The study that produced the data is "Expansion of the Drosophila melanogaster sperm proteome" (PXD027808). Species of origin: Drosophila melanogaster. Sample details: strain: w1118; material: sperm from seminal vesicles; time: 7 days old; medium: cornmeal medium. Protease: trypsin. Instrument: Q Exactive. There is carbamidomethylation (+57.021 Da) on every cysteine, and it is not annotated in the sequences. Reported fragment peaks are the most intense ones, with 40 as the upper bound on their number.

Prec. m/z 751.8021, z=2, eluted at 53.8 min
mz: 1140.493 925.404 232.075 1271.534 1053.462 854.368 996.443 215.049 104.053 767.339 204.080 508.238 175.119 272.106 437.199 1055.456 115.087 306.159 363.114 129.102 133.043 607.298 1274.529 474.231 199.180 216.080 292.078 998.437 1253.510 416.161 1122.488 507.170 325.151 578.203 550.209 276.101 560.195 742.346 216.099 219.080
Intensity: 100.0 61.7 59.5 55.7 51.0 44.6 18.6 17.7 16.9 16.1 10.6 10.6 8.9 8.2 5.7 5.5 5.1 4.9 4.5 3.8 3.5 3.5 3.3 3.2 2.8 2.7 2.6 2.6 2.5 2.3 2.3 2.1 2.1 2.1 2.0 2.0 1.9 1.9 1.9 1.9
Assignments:
mz,ion
175.119,y1 +R
306.159,y2 +M
437.199,y3 +M
508.238,y4 +A
767.339,y6 +CV
854.368,y7 +S
925.404,y8 +A
996.443,y9 +A
1053.462,y10 +G
1140.493,y11 +S
1271.534,y12 +M
232.075,b2 +AC
363.114,b3 +M
507.170,b5 +SG
578.203,b6 +A
1122.488,y11-H2O
560.195,b6-H2O
204.080,a2
550.209,a6
216.099,int. SGA
219.080,int. MS
276.101,int. MSG
292.078,int. CM
104.053,immonium M
133.043,immonium C(cam)
Ranking:
1. ACMSGAASCVAMMR, confident, 99%
Modified residues: only the fixed ones | Elemental formula: C56H99N19O19S5 | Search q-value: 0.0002 | Organism: Drosophila melanogaster